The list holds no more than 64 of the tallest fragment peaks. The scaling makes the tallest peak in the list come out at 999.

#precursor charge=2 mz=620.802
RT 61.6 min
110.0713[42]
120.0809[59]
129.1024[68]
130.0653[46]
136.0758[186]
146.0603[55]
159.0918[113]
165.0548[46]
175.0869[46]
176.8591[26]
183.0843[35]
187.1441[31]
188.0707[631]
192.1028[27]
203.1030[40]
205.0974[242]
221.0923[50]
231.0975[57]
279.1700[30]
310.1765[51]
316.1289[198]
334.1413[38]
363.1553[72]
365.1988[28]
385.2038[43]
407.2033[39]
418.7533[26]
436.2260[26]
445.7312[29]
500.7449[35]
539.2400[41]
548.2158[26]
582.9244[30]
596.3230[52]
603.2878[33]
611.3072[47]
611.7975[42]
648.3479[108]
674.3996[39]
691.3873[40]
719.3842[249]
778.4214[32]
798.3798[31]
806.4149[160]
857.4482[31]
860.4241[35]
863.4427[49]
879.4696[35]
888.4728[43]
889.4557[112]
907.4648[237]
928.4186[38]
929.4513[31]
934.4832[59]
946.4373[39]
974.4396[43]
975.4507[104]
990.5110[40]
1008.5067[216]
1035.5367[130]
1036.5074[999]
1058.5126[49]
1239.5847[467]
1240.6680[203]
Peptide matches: {"YSRQLASTEW": "99%"}
Calculated monoisotopic mass: 1239.5884 Da
Explained intensity: 51%
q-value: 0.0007
Order not fixed by the main ion series: Y1-S2, Q4-L5
Matched peaks:
* 136.08 = imm. Y
* 159.09 = imm. W
* 203.10 = TE-28 internal
* 205.10 = y1
* 231.10 = TE internal
* 316.13 = y2-18
* 334.14 = y2
* 407.20 = b3
* 611.80 = p-18^2+
* 648.35 = b5
* 691.39 = a6
* 719.38 = b6
* 778.42 = a7
* 806.41 = b7
* 879.47 = a8
* 889.46 = b8-18
* 907.46 = b8
* 990.51 = y8
* 1008.51 = a9
* 1036.51 = b9

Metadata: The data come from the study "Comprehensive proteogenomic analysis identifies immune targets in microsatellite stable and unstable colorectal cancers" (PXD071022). Sample organism: Homo sapiens. Experimental condition: material: primary tumor tissue (colon); clinical group: colorectal adenocarcinoma; extract: HLA class I peptides (W6/32 immunoprecipitation). The peptides were analyzed without enzymatic digestion. Acquired on Orbitrap Ascend.